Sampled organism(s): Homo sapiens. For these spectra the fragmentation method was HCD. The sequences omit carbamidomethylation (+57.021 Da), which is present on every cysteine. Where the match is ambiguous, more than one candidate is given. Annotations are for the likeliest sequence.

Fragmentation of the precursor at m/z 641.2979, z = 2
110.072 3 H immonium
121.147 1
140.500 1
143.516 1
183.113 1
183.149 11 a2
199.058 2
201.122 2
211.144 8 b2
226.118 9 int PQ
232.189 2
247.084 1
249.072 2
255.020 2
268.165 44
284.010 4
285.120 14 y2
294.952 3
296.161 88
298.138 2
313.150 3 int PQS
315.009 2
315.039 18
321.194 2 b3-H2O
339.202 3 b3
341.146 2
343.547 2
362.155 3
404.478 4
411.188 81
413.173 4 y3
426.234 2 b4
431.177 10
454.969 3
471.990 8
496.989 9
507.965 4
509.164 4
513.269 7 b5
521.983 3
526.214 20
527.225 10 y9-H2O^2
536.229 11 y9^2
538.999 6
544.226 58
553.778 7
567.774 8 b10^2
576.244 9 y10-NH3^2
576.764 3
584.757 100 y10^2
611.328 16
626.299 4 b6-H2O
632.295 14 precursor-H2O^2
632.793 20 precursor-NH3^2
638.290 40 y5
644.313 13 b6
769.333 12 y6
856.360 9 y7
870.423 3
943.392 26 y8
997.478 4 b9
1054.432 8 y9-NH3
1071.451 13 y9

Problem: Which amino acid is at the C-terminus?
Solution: Glutamate (E)

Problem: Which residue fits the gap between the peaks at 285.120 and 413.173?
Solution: A residue mass of 128.059, that of glutamine (Q), matches the observed gap of 128.053.

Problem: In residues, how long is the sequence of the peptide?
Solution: Number of residues: 11.

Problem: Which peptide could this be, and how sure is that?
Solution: LPQSSMPQQHE (confidence 0.99)